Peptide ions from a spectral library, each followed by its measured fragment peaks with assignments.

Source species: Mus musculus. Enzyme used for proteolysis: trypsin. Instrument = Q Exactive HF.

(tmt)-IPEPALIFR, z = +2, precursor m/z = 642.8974
112.087, 2 [imm(R-NH3)]; 120.081, 8 [imm(F)]; 141.102, 3; 147.113, 9; 158.093, 4 [y1-NH3]; 169.098, 12;
173.150, 3; 175.119, 16 [y1]; 176.160, 4; 186.153, 4; 188.160, 6; 190.098, 2;
199.108, 3; 199.181, 3; 200.140, 4; 214.119, 5; 214.253, 2; 227.103, 10;
229.166, 4; 230.171, 100 [whole tag]; 233.166, 2; 254.187, 2; 260.197, 3; 282.182, 20 [internal PAL];
305.161, 6 [y2-NH3]; 315.260, 26 [a1]; 322.189, 4 [y2]; 324.156, 3 [internal PEP]; 343.255, 18 [b1]; 345.198, 6;
365.220, 2; 367.198, 2; 367.271, 4; 376.276, 6; 395.194, 8 [internal PEPA]; 395.266, 6 [internal PALI];
429.250, 2; 435.272, 2 [y3]; 445.260, 3; 473.257, 19; 480.282, 4; 508.277, 8 [internal PEPAL];
548.358, 2 [y4]; 556.368, 2; 558.346, 8; 569.351, 9 [b3]; 586.341, 41; 621.364, 4 [internal PEPALI];
671.432, 4; 698.427, 2; 699.425, 37 [y6-NH3]; 709.446, 2 [a5]; 716.447, 28 [y6]; 737.443, 8 [b5];
798.494, 15; 822.528, 2 [a6]; 850.527, 5 [b6]; 884.544, 3; 912.536, 18; 942.543, 29 [y8];
1025.620, 2; 1126.664, 4; 1127.662, 7; 1129.672, 5
Confidence in the match: 99%

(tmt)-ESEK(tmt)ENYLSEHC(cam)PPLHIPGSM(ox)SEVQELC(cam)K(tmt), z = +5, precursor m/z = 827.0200
101.072, 11 [imm(Q)]; 102.056, 13 [imm(E)]; 110.072, 70 [imm(H)]; 124.087, 15; 133.043, 12 [imm(C(cam))]; 136.076, 11 [imm(Y)];
175.119, 13; 176.160, 8; 230.171, 80 [whole tag]; 242.114, 8 [internal PGS]; 258.109, 14 [internal QE]; 268.657, 9 [y2 2+];
359.214, 10 [b1]; 376.276, 79 [y1]; 389.150, 11 [internal PGSM(ox)]; 401.238, 12; 417.261, 16; 442.247, 15;
445.257, 21 [internal PPLH]; 470.759, 28; 473.329, 27; 513.303, 9; 527.301, 11; 530.346, 9;
536.307, 100 [y2]; 558.341, 18 [internal PPLHI]; 588.315, 10 [b6 2+]; 602.307, 10 [b11 3+]; 605.227, 10 [internal PGSM(ox)SE]; 625.315, 9;
646.322, 15; 649.392, 48 [y3]; 655.654, 21 [b12 3+]; 669.852, 18 [b7 2+]; 702.056, 29; 726.394, 14 [b8 2+];
732.414, 12; 748.719, 8; 758.050, 13 [b15 3+]; 760.426, 8 [y4-H2O]; 760.901, 8 [b9-H2O 2+]; 769.909, 12 [b9 2+];
773.389, 10; 774.393, 13; 778.435, 40 [y4]; 794.404, 25; 803.737, 31 [b16 3+]; 820.438, 10;
834.431, 42 [b10 2+]; 841.433, 13 [b17 3+]; 888.964, 11; 889.466, 26 [y5-NH3]; 902.961, 31 [b11 2+]; 906.491, 23 [y5];
907.477, 11; 937.470, 19; 938.461, 10; 968.981, 22; 982.977, 24 [b12 2+]; 1136.574, 13 [b15 2+];
1137.599, 9; 1179.608, 10; 1205.104, 15 [b16 2+]; 1261.636, 8 [b17 2+]
Confidence in the match: 99%